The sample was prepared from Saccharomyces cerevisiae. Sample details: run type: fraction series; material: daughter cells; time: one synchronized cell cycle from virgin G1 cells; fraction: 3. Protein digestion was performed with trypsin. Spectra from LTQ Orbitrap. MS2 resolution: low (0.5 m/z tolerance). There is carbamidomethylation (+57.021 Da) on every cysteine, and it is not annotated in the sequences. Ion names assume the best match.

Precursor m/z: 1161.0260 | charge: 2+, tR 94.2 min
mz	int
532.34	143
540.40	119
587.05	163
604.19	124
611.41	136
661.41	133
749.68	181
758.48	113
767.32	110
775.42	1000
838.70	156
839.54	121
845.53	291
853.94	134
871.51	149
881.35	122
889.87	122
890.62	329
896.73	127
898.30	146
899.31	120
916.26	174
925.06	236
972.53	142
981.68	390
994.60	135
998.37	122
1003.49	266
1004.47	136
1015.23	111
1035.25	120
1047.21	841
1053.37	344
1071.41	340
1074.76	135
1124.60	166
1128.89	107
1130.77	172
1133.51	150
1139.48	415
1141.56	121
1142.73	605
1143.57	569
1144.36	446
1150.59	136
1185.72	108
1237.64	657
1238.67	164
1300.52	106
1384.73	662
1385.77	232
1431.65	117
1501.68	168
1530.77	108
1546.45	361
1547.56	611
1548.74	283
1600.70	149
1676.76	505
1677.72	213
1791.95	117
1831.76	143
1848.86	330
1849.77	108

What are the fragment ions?
661.41 = y5; 775.42 = y6; 890.62 = y7; 1003.49 = y8; 1150.59 = y9; 1237.64 = y10; 1384.73 = y11; 1547.56 = y12; 1676.76 = y13; 1791.95 = y14; 896.73 = y14++; 1848.86 = y15; 925.06 = y15++; 981.68 = y16++; 1047.21 = y17++; 1431.65 = b12; 758.48 = y6-NH3; 1530.77 = y12-NH3; 1300.52 = b11-H2O; 1004.47 = y8 13C; 1238.67 = y10 13C; 1385.77 = y11 13C; 1548.74 = y12 13C; 1677.72 = y13 13C; 1849.77 = y15 13C

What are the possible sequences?
* VEMIGDEYFSFLDNCKEPK (0.99)

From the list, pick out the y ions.
y5, y6, y7, y8, y9, y10, y11, y12, y13, y14, y15, y16 and y17.

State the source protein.
T-complex protein 1 subunit gamma (CCT3, P39077), residues 357 to 375.